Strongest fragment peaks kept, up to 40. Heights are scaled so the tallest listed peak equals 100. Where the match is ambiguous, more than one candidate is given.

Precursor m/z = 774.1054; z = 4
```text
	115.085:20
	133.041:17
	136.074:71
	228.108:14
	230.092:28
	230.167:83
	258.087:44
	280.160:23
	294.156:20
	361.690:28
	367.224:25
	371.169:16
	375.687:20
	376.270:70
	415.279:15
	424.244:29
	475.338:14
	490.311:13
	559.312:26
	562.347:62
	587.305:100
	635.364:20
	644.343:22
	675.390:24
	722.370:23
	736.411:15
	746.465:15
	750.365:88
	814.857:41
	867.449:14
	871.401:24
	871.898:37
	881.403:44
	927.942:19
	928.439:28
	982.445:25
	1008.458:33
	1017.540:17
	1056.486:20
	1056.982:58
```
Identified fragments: {"y1": 376.27, "y2": 475.34, "y3": 635.36, "y4": 736.41, "y5": 867.45, "y11²⁺": 814.86, "y12²⁺": 871.40, "y13²⁺": 927.94, "b1": 367.22, "b2": 424.24, "b3": 587.31, "b3²⁺": 294.16, "b4": 750.37, "b4²⁺": 375.69, "b5": 881.40, "b6": 982.45, "a3": 559.31, "a4": 722.37, "PC[Carbamidomethyl]-CO internal": 230.09, "PC[Carbamidomethyl] internal": 258.09, "PC[Carbamidomethyl]I internal": 371.17, "imm. C(cam)": 133.04, "imm. Y": 136.07, "whole tag": 230.17, "y12²⁺ isotope": 871.90, "y13²⁺ isotope": 928.44}
Rank 1: [TMT6plex]-HGYYMTPC[Carbamidomethyl]ILTNC[Carbamidomethyl]RDDMTC[Carbamidomethyl]VK[TMT6plex]
Assignment confidence: firm, 99%
Formula: C125[13C]8H211N33[15N]2O39S5
Theoretical neutral mass: 3092.4416 Da
Mass error: -15.9 ppm
Share of listed intensity explained: 72%
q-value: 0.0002
From protein: 4-trimethylaminobutyraldehyde dehydrogenase (Aldh9a1, Q9JLJ2)
Residues: 369-389
Neutral mass: 3092.392 Da
Residues the ladder does not order: P7-C8, T11-D16

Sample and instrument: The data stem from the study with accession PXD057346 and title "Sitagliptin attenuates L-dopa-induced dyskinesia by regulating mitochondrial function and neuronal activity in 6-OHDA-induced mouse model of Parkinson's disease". Sample source (organism): Mus musculus. The sample: run type: fraction series; material: striatum; mixed conditions: vehicle + L-dopa and sitagliptin + L-dopa; fraction: fraction 09. The enzyme used for digestion was trypsin. The mass spectrometer used was Orbitrap Exploris 240, with HCD as the fragmentation method.